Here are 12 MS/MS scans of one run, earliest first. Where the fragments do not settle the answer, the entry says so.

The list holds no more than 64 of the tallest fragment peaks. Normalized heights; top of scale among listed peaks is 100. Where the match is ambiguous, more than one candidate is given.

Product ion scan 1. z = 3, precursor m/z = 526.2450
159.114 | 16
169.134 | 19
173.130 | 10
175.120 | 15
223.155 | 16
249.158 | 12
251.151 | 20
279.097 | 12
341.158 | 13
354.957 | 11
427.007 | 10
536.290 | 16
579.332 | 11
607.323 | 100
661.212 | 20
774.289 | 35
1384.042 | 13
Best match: HIIGDAPVDGC[Carbamidomethyl]THAN
ID confidence: 90%
Ion assignments:
- a2, 223.16
- b2, 251.15
- y3, 341.16
- b5, 536.29
- a6, 579.33
- b6, 607.32
- y7, 774.29

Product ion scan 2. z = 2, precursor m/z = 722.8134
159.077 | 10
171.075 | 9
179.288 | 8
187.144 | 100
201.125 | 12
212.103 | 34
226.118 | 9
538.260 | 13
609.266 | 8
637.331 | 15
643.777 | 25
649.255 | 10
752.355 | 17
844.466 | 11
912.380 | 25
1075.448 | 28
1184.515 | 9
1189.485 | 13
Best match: SAPNYC[Carbamidomethyl]DVYNNK
ID confidence: 99%
Ion assignments:
- b2, 159.08
- PN internal, 212.10
- y4, 538.26
- y5, 637.33
- y10^2, 643.78
- y6, 752.36
- y7, 912.38
- y8, 1075.45
- y9, 1189.49

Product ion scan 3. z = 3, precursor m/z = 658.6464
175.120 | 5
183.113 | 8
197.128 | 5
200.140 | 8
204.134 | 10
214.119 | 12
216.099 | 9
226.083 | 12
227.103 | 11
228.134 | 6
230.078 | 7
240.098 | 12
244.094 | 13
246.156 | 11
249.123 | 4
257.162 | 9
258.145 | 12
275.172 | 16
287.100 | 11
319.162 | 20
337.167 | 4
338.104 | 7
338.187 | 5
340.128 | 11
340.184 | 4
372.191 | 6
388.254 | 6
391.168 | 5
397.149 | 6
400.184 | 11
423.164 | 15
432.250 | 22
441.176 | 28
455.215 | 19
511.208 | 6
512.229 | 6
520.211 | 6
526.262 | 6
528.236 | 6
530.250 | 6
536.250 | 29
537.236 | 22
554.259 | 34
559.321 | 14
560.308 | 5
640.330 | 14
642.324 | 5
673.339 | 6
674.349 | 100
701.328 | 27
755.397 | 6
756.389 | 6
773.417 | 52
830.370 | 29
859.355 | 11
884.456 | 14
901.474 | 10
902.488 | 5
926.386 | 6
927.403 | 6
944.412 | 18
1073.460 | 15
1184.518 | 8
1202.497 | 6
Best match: DSHTIFENEQVN[Deamidated]GNIQK
ID confidence: 85%
Runners-up: DSHTIFENEQVNGN[Deamidated]IQK (10%)
These differ only in where the modification sits.
Ion assignments (top candidate):
- QV-28 internal, 200.14
- EN-28 internal, 216.10
- EN-18 internal, 226.08
- QV internal, 228.13
- EN internal, 244.09
- y2-18, 257.16
- y2-17, 258.15
- y2, 275.17
- N[Deamidated]GN internal, 287.10
- b3, 340.13
- y3, 388.25
- QVN[Deamidated]G internal, 400.18
- b4-18, 423.16
- b4, 441.18
- a5, 526.26
- b5-18, 536.25
- b9^2, 537.24
- b5, 554.26
- y5, 559.32
- y6, 674.35
- b6, 701.33
- y7-17, 756.39
- y7, 773.42
- b7, 830.37
- y8-17, 884.46
- y8, 901.47
- b8, 944.41
- b9, 1073.46

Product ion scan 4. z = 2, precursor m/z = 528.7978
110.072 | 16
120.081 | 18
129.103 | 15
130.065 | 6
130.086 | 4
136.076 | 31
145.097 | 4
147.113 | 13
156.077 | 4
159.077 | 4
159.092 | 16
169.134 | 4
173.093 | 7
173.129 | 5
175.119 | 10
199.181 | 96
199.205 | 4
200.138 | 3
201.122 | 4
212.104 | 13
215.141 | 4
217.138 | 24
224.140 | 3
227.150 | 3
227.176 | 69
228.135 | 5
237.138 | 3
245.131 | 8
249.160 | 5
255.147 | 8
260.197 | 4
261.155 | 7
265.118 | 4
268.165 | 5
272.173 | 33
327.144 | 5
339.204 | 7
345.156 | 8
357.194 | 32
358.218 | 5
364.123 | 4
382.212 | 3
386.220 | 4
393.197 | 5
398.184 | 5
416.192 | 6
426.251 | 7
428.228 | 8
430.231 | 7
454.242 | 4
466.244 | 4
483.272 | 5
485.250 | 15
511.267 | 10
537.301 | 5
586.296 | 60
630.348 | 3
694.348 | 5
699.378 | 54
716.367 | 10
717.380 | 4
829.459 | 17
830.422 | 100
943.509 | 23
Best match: ILMLGQEPR
ID confidence: 99%
Ion assignments:
- y1, 175.12
- a2, 199.18
- LM-28 internal, 217.14
- b2, 227.18
- LM internal, 245.13
- y2-17, 255.15
- y2, 272.17
- b3, 358.22
- y4-18, 511.27
- y5, 586.30
- y6, 699.38
- y7, 830.42
- y8, 943.51

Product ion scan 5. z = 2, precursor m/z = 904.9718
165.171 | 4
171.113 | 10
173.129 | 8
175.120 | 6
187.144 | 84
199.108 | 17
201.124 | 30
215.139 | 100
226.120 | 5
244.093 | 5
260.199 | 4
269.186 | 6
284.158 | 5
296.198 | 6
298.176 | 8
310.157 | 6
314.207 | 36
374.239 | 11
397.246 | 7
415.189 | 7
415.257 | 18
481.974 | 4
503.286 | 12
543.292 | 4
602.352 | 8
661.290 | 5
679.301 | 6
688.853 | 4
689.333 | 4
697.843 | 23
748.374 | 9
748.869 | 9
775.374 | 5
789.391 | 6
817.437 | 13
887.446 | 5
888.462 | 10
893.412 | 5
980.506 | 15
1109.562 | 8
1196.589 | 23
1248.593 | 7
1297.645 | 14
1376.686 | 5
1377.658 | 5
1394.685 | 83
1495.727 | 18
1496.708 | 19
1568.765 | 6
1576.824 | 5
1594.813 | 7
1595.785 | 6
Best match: TLVTPTSEYTNVENIK
ID confidence: 99%
Ion assignments:
- TP-28 internal, 171.11
- VT-28 internal, 173.13
- a2, 187.14
- TP internal, 199.11
- VT internal, 201.12
- b2, 215.14
- EN internal, 244.09
- y2, 260.20
- b3-18, 296.20
- VTP internal, 298.18
- b3, 314.21
- y3, 374.24
- b4-18, 397.25
- b4, 415.26
- y4, 503.29
- y5, 602.35
- PTSEYT internal, 679.30
- y12-17^2, 689.33
- y12^2, 697.84
- y13^2, 748.37
- y13^2+i, 748.87
- y14-17^2, 789.39
- y7, 817.44
- y8, 980.51
- y9, 1109.56
- y10, 1196.59
- y11, 1297.65
- y12-18, 1376.69
- y12-17, 1377.66
- y12, 1394.69
- y13, 1495.73
- y14, 1594.81

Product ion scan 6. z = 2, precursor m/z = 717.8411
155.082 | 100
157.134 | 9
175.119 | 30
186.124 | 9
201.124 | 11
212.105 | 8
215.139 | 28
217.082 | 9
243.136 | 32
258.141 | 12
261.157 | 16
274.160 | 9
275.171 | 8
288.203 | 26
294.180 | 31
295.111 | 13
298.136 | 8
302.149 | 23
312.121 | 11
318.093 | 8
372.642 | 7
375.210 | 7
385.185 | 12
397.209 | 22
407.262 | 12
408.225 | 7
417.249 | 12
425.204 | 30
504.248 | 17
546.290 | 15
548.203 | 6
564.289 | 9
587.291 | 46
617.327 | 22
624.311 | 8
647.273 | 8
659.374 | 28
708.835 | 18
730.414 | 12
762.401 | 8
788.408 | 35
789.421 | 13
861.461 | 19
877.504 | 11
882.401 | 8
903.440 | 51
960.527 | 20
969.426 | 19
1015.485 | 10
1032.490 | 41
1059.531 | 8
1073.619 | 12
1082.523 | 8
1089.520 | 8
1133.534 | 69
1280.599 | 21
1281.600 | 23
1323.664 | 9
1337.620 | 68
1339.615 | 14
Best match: PGFTEDEIEEIR
ID confidence: 99%
Ion assignments:
- b2, 155.08
- y1, 175.12
- EI-28 internal, 215.14
- EI internal, 243.14
- a3, 274.16
- y2, 288.20
- b3, 302.15
- b4-18, 385.19
- y3, 417.25
- y4, 546.29
- b6, 647.27
- y5, 659.37
- p-18^2, 708.84
- y6, 788.41
- y7, 903.44
- y8, 1032.49
- y9, 1133.53
- y10, 1280.60
- y10+i, 1281.60
- y11, 1337.62

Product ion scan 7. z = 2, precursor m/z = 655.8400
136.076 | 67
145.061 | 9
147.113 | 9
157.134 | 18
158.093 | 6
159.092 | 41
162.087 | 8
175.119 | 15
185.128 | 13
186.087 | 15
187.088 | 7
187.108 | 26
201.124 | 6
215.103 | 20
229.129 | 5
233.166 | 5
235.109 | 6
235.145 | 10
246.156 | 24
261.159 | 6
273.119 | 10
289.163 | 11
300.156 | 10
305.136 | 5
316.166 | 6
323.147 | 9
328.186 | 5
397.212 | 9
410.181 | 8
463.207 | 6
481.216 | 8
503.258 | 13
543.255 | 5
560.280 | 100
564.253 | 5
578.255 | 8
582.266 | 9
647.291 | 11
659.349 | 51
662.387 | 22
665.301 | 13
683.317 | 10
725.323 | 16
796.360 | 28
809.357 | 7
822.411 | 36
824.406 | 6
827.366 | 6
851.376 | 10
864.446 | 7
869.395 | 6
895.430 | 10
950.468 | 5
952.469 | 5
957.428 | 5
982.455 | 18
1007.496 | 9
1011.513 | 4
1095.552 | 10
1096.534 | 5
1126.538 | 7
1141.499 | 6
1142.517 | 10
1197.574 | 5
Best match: IADFSDPAFISK
ID confidence: 80%
Ion assignments:
- y1, 147.11
- a2, 157.13
- b2, 185.13
- b3, 300.16
- y6, 662.39
- y8, 864.45
- y9, 1011.51
- y10, 1126.54
- y11, 1197.57

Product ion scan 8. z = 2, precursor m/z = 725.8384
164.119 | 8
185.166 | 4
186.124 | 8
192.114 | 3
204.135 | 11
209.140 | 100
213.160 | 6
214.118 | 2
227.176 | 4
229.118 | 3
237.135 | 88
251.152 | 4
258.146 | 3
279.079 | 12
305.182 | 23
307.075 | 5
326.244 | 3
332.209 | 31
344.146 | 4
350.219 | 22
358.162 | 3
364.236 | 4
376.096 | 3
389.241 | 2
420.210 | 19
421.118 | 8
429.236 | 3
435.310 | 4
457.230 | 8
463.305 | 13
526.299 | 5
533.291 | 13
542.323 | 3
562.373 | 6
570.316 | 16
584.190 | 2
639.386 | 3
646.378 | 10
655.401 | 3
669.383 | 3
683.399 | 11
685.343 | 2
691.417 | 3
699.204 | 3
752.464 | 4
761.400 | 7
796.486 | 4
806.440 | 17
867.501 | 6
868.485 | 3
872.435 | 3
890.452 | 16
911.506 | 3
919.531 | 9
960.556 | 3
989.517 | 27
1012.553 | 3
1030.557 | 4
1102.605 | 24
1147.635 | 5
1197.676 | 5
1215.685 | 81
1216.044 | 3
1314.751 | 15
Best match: C[Pyro-carbamidomethyl]YNYDLLHIEK
ID confidence: 40%
Ion assignments:
- y2-18, 258.15
- a2, 279.08
- b2, 307.08
- y3, 389.24
- b3, 421.12
- y4, 526.30
- b4, 584.19
- y5, 639.39
- b5, 699.20
- y6, 752.46
- y7, 867.50
- y8-18, 1012.55
- y8, 1030.56

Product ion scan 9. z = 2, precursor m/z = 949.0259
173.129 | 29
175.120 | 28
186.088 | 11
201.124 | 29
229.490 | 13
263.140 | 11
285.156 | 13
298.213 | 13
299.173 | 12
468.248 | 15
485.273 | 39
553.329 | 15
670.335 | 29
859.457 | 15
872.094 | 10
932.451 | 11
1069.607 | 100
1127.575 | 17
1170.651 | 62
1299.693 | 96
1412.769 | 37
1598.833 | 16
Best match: SLVNAIETPISVQEAVAR
ID confidence: 90%
Ion assignments:
- a2, 173.13
- y1, 175.12
- NA internal, 186.09
- b2, 201.12
- VNA internal, 285.16
- NAI internal, 299.17
- b5-17, 468.25
- b5, 485.27
- y8, 859.46
- y10, 1069.61
- y11, 1170.65
- y12, 1299.69
- y13, 1412.77

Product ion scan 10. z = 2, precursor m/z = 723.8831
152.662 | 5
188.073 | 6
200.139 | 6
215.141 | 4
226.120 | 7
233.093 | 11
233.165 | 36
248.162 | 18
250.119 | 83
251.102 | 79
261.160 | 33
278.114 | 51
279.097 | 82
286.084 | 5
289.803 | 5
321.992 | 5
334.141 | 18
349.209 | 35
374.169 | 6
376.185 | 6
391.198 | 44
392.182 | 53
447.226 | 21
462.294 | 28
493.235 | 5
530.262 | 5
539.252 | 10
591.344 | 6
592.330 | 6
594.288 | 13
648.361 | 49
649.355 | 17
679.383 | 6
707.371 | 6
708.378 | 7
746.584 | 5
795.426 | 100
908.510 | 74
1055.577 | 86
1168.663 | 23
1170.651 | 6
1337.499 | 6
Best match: N[Deamidated]YIFIFGEITTK
ID confidence: 95%
Ion assignments:
- IT internal, 215.14
- IF-28 internal, 233.17
- y2, 248.16
- a2, 251.10
- IF internal, 261.16
- b2, 279.10
- FGE internal, 334.14
- y3, 349.21
- b3-18, 374.17
- b3, 392.18
- IFGE internal, 447.23
- y4, 462.29
- b4, 539.25
- y6, 648.36
- y7, 795.43
- y8, 908.51
- y9, 1055.58
- y10, 1168.66

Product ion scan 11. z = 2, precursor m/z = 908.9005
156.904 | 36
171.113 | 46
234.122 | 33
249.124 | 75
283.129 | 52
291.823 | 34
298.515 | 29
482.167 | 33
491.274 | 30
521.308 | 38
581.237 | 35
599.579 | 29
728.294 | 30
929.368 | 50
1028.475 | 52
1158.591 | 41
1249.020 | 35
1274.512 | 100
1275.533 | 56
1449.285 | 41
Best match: DNDHVFSNVMDIFTY
ID confidence: 90%
Ion assignments:
- y2, 283.13
- b4, 482.17
- b5, 581.24
- b6, 728.29
- b8, 929.37
- b11, 1274.51

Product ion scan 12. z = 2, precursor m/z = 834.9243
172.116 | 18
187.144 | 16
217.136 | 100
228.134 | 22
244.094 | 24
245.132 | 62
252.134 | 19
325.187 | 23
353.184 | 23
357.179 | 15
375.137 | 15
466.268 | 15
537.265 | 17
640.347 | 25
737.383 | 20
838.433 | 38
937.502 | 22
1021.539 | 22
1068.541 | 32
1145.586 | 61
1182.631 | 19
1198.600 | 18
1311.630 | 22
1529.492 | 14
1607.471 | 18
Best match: MLLNEMVTSLFQDK
ID confidence: 99%
Ion assignments:
- a2, 217.14
- LN internal, 228.13
- NE internal, 244.09
- b2, 245.13
- LNE internal, 357.18
- NEM internal, 375.14
- y4, 537.27
- y6, 737.38
- y7, 838.43
- y8, 937.50
- y9, 1068.54
- y11, 1311.63

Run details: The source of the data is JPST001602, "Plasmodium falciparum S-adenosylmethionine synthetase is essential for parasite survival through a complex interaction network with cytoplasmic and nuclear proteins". Experimental condition: organism: Plasmodium falciparum; strain: NF54; extract: streptavidin pull-down of biotinylated proteins; method: nanoLC-MS/MS Orbitrap Exploris 480 DDA positive mode. Protein cleavage by trypsin. Peptides were fragmented with HCD.